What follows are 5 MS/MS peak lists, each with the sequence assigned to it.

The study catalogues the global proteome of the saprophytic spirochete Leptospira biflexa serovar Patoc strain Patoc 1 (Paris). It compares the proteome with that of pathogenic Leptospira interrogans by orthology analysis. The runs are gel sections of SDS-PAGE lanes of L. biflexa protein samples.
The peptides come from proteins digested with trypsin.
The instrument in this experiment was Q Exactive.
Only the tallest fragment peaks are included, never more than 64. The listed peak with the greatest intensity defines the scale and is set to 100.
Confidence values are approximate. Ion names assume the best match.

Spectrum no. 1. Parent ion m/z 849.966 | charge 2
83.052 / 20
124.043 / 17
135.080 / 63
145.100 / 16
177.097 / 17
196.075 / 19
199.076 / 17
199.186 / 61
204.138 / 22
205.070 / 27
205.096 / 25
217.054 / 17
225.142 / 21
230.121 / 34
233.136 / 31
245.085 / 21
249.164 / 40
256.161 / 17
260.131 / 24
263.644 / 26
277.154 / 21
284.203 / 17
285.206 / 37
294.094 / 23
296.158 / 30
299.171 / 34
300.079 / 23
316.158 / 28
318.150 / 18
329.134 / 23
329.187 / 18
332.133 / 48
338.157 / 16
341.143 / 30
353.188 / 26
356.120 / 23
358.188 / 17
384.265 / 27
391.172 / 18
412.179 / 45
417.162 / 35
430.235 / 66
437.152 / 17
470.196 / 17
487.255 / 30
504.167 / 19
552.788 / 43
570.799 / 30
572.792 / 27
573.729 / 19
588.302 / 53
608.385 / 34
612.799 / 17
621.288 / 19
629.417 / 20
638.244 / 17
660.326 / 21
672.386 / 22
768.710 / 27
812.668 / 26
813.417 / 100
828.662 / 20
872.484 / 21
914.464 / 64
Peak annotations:
mz,ion
204.138,y2
430.235,y4
487.255,y5
588.302,y6
813.417,y8
914.464,y9
284.203,b3
672.386,b6
316.158,y3-NH3
608.385,b6-CH4SO
199.186,a2
Possible peptides:
1) ILGM[+15.9949]QLITPQTGPEGK, probability 0.90
Neutral mass: 1697.917 Da; Order taken from the database: I1-G3, M4-L6, P9-Q10, P13-E14, G15-K16

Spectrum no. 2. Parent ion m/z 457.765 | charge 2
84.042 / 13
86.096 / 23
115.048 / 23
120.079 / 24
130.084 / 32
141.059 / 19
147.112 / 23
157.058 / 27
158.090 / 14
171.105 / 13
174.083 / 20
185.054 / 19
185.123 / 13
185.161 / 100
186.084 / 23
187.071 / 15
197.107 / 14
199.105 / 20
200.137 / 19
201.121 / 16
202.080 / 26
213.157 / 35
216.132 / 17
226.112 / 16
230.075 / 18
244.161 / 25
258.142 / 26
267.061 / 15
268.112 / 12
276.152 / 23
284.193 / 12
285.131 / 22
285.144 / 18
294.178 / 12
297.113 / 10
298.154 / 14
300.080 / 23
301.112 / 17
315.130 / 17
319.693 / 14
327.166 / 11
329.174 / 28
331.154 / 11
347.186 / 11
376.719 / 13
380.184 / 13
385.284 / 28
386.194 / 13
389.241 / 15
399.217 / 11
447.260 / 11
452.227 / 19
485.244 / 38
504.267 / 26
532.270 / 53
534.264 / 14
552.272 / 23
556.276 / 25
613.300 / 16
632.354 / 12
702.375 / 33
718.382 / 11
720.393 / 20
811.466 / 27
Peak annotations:
mz,ion
147.112,y1
347.186,y3
532.270,y5
702.375,y7
213.157,b2
284.193,b3
130.084,y1-NH3
200.137,y2-H2O
201.121,y2-NH3
329.174,y3-H2O
185.161,a2
84.042,immonium E-H2O
86.096,immonium L/I
Possible peptides:
1) VLAVGQEAK, probability 0.90
Neutral mass: 913.515 Da; Order taken from the database: V1-L2, G5-Q6, E7-A8

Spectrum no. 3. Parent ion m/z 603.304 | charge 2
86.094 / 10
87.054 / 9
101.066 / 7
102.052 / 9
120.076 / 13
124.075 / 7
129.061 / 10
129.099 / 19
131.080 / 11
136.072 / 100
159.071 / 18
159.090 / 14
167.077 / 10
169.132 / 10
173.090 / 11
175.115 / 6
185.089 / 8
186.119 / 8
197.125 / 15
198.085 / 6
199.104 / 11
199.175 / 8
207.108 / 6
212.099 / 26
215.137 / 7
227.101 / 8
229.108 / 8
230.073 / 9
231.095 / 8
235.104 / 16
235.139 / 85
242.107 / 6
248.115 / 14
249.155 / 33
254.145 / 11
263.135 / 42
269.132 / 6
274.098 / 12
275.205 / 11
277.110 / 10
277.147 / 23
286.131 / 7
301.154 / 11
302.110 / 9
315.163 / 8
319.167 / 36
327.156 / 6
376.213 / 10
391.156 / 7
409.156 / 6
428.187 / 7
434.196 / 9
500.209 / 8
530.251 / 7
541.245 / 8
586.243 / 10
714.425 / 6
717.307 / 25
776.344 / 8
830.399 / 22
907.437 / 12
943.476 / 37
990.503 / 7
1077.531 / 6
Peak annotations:
mz,ion
175.115,y1
319.167,y3
434.196,y4
717.307,y7
830.399,y8
943.476,y9
263.135,b2
376.213,b3
301.154,y3-H2O
235.139,a2
86.094,immonium L/I
136.072,immonium Y
Possible peptides:
1) YVIIDPADSGR, probability 0.99
Neutral mass: 1204.593 Da; Order taken from the database: Y1-V2, D5-A7, S9-G10

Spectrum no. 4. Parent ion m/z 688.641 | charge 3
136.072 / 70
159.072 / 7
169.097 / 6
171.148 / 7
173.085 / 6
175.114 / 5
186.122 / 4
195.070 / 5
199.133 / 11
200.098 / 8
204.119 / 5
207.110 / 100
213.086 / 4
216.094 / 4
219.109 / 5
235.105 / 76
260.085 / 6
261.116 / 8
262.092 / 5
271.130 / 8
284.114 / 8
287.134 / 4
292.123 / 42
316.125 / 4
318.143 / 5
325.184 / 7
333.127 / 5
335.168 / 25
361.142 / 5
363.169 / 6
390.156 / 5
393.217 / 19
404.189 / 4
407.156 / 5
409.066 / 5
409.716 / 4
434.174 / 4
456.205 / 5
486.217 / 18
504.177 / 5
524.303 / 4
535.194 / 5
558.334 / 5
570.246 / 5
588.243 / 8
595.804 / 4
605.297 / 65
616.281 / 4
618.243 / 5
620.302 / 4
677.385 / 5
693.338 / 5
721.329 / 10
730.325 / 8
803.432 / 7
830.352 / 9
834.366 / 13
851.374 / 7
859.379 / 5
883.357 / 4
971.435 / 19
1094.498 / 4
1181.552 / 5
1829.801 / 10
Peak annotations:
mz,ion
175.114,y1
393.217,y3
605.297,y5
834.366,y7
971.435,y8
486.217,y8²⁺
1181.552,y10
851.374,y15²⁺
1829.801,y17
235.105,b2
292.123,b3
363.169,b4
883.357,b9
730.325,b14²⁺
207.110,a2
335.168,a4
213.086,int. DP
216.094,int. GAS
219.109,int. FA
260.085,int. SGD
287.134,int. AGAS
325.184,int. NPI
136.072,immonium Y
Possible peptides:
1) YAGASGDFNPIHNDPDFAR, probability 0.90
Neutral mass: 2062.901 Da; Order taken from the database: Y1-A2, S5-N9, P10-I11, N13-D14, P15-D16, F17-A18

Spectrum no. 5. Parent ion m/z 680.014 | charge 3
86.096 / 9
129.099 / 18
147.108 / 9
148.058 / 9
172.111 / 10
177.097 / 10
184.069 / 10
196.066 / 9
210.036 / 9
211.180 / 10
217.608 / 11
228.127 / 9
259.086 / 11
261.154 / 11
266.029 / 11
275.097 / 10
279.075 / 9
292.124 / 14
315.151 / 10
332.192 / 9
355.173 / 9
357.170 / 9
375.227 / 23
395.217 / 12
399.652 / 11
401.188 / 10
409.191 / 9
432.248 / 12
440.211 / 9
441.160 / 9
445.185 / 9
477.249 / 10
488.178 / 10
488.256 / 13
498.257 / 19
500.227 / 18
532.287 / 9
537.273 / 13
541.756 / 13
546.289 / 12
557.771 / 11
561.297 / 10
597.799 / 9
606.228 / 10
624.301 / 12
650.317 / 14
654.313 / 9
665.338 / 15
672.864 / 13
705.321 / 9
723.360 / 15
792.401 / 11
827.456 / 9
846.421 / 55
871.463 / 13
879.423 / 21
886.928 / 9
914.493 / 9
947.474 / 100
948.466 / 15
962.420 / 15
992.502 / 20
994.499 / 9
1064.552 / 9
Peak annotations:
mz,ion
375.227,y3
432.248,y4
846.421,y8
947.474,y9
665.338,b7
879.423,b9
440.211,b9²⁺
992.502,b10
546.289,b11²⁺
488.256,b10-NH3²⁺
537.273,b11-H2O²⁺
86.096,immonium L/I
Possible peptides:
1) VHGQSGVVDIVTGDELGSLR, probability 0.90
Neutral mass: 2037.020 Da; Order taken from the database: V1-V7, V8-D9, G13-L16, S18-R20